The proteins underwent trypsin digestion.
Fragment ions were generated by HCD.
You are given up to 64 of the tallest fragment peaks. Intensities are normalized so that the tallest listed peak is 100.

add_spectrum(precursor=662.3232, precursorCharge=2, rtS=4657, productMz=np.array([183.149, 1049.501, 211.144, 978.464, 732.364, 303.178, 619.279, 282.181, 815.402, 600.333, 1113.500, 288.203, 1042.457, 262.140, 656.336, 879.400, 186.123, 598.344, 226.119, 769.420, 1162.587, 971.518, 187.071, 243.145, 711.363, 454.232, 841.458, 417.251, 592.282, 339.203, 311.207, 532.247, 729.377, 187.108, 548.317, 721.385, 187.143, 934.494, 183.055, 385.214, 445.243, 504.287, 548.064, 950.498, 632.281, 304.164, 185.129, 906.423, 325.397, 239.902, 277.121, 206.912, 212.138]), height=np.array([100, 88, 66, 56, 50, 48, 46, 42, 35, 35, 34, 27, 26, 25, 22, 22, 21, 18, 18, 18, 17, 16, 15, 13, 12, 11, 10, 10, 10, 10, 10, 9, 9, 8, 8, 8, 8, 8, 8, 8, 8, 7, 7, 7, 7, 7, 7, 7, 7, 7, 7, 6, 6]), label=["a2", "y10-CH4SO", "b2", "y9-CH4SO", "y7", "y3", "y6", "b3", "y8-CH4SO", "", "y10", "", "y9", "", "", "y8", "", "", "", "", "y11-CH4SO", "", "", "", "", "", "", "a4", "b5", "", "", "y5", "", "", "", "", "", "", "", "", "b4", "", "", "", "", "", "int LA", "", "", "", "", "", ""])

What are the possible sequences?
PLAYM(+15.99)LSNDGAR [high]

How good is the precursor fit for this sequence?
Theoretical m/z = 662.3217, thus error = +2.2 ppm.

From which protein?
Methylenetetrahydrofolate dehydrogenase (mtd, Q8KEH0), residues 179 to 190.

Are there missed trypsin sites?
No missed sites.

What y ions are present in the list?
y3, y5, y6, y7, y8, y9 and y10.